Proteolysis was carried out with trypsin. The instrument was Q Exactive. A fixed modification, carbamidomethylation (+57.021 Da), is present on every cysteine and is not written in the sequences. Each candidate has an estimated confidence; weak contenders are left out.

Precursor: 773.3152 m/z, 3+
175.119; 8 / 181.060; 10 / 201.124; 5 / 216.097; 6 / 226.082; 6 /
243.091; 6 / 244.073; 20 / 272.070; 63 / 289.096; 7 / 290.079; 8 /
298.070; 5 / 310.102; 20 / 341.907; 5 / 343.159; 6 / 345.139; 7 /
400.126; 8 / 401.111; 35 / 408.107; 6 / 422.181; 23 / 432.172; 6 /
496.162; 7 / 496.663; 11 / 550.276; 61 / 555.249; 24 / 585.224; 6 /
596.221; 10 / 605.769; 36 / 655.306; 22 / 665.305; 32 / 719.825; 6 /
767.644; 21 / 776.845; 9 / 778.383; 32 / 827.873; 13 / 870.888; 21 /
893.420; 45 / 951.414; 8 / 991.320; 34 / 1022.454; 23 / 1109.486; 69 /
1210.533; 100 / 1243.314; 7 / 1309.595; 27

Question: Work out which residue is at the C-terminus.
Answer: Arginine [R].

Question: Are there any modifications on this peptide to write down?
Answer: No, none.

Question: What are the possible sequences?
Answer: QCECSTNEVTSEDLDKSCR
Estimated confidence: near certain

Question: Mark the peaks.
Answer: y1 175.119; int VT 201.124; int TN 216.097; b2-NH3 272.070; b2 289.096; int CE 290.079; int NEV 343.159; int TNE 345.139; b3-H2O 400.126; b3-NH3 401.111; y3 422.181; int STNE 432.172; y4 550.276; y9++ 555.249; y10++ 605.769; y11++ 655.306; y5 665.305; y12++ 719.825; prec-NH3+++ 767.644; y13++ 776.845; y6 778.383; y15++ 870.888; y7 893.420; b8-H2O 991.320; y8 1022.454; y9 1109.486; y10 1210.533; y11 1309.595

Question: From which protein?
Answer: Integrin beta (LOC106583976, A0ABM3DH16), residues 499 to 517 (not unique: other genes encoding it, 1).

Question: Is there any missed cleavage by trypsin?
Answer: The sequence shows 1: after K16.

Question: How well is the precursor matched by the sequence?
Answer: With a calculated m/z of 773.3158, the error comes to -0.8 ppm.